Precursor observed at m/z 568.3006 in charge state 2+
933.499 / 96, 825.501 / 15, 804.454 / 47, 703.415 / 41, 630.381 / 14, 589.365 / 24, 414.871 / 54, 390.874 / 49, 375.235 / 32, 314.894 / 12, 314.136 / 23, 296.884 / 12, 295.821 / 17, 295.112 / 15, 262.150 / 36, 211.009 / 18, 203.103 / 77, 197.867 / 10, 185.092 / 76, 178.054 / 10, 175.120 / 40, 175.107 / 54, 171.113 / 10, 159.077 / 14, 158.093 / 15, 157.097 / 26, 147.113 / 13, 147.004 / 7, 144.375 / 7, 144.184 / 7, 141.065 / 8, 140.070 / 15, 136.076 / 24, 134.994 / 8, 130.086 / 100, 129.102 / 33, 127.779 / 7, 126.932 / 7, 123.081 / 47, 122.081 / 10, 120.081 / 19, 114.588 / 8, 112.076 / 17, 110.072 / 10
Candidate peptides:
#1 TTETNTLLSR (firm, 99%)
Modifications: none | Elemental formula: C46H82N14O19 | Calculated monoisotopic mass: 1134.5881 Da | Mass error: -1.2 ppm | Intensity explained: 47% | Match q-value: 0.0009 | Observed mass: 1134.587 Da | Stretches of unproven order: T6-L7
Peak identities: 158.093 -> y1-NH3, 175.107 -> a2, 175.120 -> y1, 185.092 -> b2-H2O, 203.103 -> b2, 262.150 -> y2, 314.136 -> b3-H2O, 375.235 -> y3, 589.365 -> y5, 703.415 -> y6, 804.454 -> y7, 933.499 -> y8

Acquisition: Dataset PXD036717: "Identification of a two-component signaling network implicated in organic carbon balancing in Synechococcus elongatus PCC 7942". Sample from Synechococcus elongatus PCC 7942 = FACHB-805. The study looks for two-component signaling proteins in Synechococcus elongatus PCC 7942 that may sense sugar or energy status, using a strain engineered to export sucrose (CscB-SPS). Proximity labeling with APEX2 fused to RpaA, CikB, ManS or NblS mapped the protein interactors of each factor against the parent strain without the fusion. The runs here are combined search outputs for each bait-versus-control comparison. Recorded for this sample: strain: PCC 7942; material: cells; genotype: sucrose export strain (CscB-SPS); extract: streptavidin-enriched biotinylated proteins; comparison: ManS-APEX2 bait versus parent strain without fusion. Digested with trypsin. Run on Q Exactive. Multiply charged fragments may be listed at their singly charged m/z, since the data were charge-deconvoluted.